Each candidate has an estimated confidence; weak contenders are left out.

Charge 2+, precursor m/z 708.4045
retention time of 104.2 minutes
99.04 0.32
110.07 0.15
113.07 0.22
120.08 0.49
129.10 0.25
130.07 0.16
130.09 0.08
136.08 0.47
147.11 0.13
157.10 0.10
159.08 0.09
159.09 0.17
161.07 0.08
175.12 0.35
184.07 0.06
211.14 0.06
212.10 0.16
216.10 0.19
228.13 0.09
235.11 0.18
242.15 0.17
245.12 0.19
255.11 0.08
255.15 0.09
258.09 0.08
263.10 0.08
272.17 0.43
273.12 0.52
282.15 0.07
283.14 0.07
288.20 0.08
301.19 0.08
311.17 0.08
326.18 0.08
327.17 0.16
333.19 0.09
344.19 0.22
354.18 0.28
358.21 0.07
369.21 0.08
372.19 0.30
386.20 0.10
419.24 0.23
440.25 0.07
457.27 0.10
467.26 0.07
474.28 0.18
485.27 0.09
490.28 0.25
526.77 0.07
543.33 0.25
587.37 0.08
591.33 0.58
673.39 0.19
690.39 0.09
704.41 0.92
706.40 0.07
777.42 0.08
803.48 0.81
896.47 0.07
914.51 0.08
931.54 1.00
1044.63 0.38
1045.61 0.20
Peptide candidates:
  VGSGAIQVLTAFPR [0.99]
Mods: none; Molecular formula: C64H106N18O18; Calculated mass: 1414.7932 Da; Mass error: +0.8 ppm; Intensity explained: 62%; Bonds covered: 10 of 13; Order not fixed by the main ion series: V1-G2, S3-A5
Fragment assignments:
99.04 0.32 <?>
110.07 0.15 <?>
113.07 0.22 <?>
120.08 0.49 <immonium F>
129.10 0.25 <a2>
130.07 0.16 <?>
130.09 0.08 <?>
136.08 0.47 <?>
147.11 0.13 <?>
157.10 0.10 <b2>
159.08 0.09 <?>
159.09 0.17 <?>
161.07 0.08 <?>
175.12 0.35 <y1>
184.07 0.06 <?>
211.14 0.06 <?>
212.10 0.16 <?>
216.10 0.19 <internal SGA>
228.13 0.09 <internal QV>
235.11 0.18 <?>
242.15 0.17 <internal IQ>
245.12 0.19 <?>
255.11 0.08 <?>
255.15 0.09 <y2-NH3>
258.09 0.08 <?>
263.10 0.08 <?>
272.17 0.43 <y2>
273.12 0.52 <internal GSGA>
282.15 0.07 <?>
283.14 0.07 <b4-H2O>
288.20 0.08 <?>
301.19 0.08 <?>
311.17 0.08 <?>
326.18 0.08 <?>
327.17 0.16 <?>
333.19 0.09 <?>
344.19 0.22 <a5>
354.18 0.28 <b5-H2O>
358.21 0.07 <?>
369.21 0.08 <?>
372.19 0.30 <b5>
386.20 0.10 <?>
419.24 0.23 <y3>
440.25 0.07 <?>
457.27 0.10 <y8-H2O²⁺>
467.26 0.07 <b6-H2O>
474.28 0.18 <?>
485.27 0.09 <b6>
490.28 0.25 <y4>
526.77 0.07 <?>
543.33 0.25 <?>
587.37 0.08 <?>
591.33 0.58 <y5>
673.39 0.19 <?>
690.39 0.09 <?>
704.41 0.92 <y6>
706.40 0.07 <?>
777.42 0.08 <?>
803.48 0.81 <y7>
896.47 0.07 <?>
914.51 0.08 <y8-NH3>
931.54 1.00 <y8>
1044.63 0.38 <y9>
1045.61 0.20 <?>

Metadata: Taxon: Homo sapiens. The sample: strain: COLO320. Proteins were cut into peptides with trypsin. Fragmentation technique: HCD.